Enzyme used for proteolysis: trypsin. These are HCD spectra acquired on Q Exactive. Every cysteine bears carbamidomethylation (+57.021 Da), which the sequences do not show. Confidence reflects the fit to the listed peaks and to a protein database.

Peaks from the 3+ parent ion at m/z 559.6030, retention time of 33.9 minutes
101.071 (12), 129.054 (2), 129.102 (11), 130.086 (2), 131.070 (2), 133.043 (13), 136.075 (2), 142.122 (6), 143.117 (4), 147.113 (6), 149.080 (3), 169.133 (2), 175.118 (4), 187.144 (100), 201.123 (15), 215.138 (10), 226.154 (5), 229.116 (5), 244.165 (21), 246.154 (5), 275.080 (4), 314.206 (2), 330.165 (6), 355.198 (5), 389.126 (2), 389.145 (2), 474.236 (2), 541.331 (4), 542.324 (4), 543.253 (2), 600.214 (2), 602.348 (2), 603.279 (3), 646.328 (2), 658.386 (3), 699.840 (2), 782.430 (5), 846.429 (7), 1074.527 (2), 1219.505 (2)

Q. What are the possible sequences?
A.
- TIDLCNNPM(ox)TKEPK 0.99

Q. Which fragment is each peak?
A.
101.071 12 ?
129.054 2 ?
129.102 11 y1-H2O
130.086 2 y1-NH3
131.070 2 ?
133.043 13 Imm-C(cam)
136.075 2 ?
142.122 6 ?
143.117 4 ?
147.113 6 y1
149.080 3 ?
169.133 2 ?
175.118 4 ?
187.144 100 a2
201.123 15 int. ID-CO
215.138 10 b2
226.154 5 y2-H2O
229.116 5 int. ID
244.165 21 y2
246.154 5 ?
275.080 4 int. CN
314.206 2 ?
330.165 6 b3
355.198 5 y3-H2O
389.126 2 ?
389.145 2 int. DLC
474.236 2 int. PM(ox)TK
541.331 4 ?
542.324 4 ?
543.253 2 ?
600.214 2 ?
602.348 2 y5
603.279 3 b5
646.328 2 ?
658.386 3 ?
699.840 2 ?
782.430 5 ?
846.429 7 y7
1074.527 2 y9
1219.505 2 ?